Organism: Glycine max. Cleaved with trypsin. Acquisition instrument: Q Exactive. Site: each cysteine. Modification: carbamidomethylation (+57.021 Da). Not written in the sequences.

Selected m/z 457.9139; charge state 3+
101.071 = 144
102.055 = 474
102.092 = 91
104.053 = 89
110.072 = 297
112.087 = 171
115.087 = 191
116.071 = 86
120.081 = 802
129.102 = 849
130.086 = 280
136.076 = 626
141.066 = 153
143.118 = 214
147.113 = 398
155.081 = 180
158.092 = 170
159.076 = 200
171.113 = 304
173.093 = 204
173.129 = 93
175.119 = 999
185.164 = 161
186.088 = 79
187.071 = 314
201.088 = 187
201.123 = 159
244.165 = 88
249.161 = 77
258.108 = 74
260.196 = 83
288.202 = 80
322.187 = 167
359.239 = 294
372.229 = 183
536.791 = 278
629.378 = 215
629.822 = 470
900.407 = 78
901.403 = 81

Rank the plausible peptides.
1. LGEAEEIRDIAR, probability 99%

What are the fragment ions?
immonium E	102.055
immonium R-NH3	112.087
a2	143.118
y1-NH3	158.092
b2	171.113
y1	175.119
GEA internal	258.108
y3	359.239
y6++	372.229
y9++	536.791
y11++	629.822

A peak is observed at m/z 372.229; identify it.
The peak at m/z 372.229 belongs to y6++, i.e. the last 6 residues (IRDIAR), charge 2+.

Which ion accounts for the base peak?
The annotation at m/z 175.119 is y1, which stands for the last residue (R), charge 1+.

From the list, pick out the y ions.
y1, y3, y6, y9 and y11.